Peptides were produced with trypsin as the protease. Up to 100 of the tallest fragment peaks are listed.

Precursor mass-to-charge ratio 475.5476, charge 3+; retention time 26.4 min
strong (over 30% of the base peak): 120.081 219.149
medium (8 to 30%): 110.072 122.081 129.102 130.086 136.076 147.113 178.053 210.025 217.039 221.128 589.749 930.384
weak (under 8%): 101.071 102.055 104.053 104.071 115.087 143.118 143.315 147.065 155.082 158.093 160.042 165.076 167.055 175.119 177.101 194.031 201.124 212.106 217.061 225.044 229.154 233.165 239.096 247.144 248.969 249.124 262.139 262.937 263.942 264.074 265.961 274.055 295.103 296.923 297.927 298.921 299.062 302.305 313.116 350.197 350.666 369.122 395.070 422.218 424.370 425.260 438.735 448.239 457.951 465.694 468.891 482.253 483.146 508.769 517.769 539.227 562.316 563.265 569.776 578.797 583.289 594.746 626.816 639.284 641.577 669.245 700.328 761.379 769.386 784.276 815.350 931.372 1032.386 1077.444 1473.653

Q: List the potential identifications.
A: FVTFDDHDSVDK, probability 0.99

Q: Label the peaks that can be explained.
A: {"H immonium": 110.072, "F immonium": 120.081, "y1-H2O": 129.102, "y1-NH3": 130.086, "y1": 147.113, "int VT": 201.124, "a2": 219.149, "int TF-CO": 221.128, "b2": 247.144, "int TF": 249.124, "y2": 262.139, "y6++": 350.666, "y4": 448.239, "y8++": 465.694, "int DDHD": 483.146, "y9++": 539.227, "y5": 563.265, "y10++": 589.749, "y11++": 639.284, "y6": 700.328, "y7": 815.350, "y8": 930.384, "y9": 1077.444}